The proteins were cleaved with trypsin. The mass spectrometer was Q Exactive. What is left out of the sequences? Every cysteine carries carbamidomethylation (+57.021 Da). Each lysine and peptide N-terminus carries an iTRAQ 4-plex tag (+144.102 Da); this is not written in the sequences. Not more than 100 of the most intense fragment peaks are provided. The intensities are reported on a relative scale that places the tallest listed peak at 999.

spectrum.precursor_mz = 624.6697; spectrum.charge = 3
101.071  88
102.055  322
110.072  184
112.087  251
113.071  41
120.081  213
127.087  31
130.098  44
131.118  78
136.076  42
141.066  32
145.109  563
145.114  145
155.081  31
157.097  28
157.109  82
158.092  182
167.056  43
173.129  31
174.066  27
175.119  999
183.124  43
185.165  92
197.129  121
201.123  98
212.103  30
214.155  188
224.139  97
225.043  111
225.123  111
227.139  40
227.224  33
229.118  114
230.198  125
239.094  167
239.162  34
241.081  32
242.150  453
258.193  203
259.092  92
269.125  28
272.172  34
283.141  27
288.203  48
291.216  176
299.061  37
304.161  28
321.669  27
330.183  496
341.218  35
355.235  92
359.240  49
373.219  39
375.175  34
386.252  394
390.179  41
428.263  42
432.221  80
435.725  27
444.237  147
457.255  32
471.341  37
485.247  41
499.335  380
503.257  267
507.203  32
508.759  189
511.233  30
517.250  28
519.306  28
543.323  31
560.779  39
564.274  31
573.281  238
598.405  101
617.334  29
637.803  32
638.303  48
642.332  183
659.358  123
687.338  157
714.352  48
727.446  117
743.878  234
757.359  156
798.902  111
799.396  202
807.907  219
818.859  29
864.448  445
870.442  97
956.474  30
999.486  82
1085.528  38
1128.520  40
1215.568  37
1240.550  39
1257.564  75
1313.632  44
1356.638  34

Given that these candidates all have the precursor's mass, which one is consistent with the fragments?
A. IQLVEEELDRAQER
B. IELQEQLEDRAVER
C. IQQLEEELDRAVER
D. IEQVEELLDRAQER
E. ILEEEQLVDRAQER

Option A: IQLVEEELDRAQER. Matched b and y ions: 18 for A, 4 for B, 6 for C, 9 for D and 8 for E.

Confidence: firm, 99%
Peak annotations: imm Q at 101.071; imm E at 102.055; imm R-NH3 at 112.087; tag ion at 145.109; y1-H2O at 157.109; y1-NH3 at 158.092; y1 at 175.119; internal VE-CO at 201.123; internal QL-CO at 214.155; internal VE at 229.118; a1 at 230.198; internal EE-H2O at 241.081; internal QL at 242.150; b1 at 258.193; internal EE at 259.092; y2 at 304.161; y5-NH3(2+) at 321.669; y5(2+) at 330.183; internal QLV at 341.218; b2 at 386.252; y3 at 432.221; y7-NH3(2+) at 435.725; y7(2+) at 444.237; a3 at 471.341; y4-H2O at 485.247; b3 at 499.335; y4 at 503.257; y8(2+) at 508.759; y9-H2O(2+) at 564.274; y9(2+) at 573.281; b4 at 598.405; y10(2+) at 637.803; y10(2+) isotope at 638.303; y5-NH3 at 642.332; y5 at 659.358; y11(2+) at 687.338; b5 at 727.446; y12(2+) at 743.878; y6-NH3 at 757.359; y13-H2O(2+) at 798.902; y13-NH3(2+) at 799.396; y13(2+) at 807.907; y7-NH3 at 870.442; y8-NH3 at 999.486; y9-NH3 at 1128.520; y10-NH3 at 1257.564; y11-NH3 at 1356.638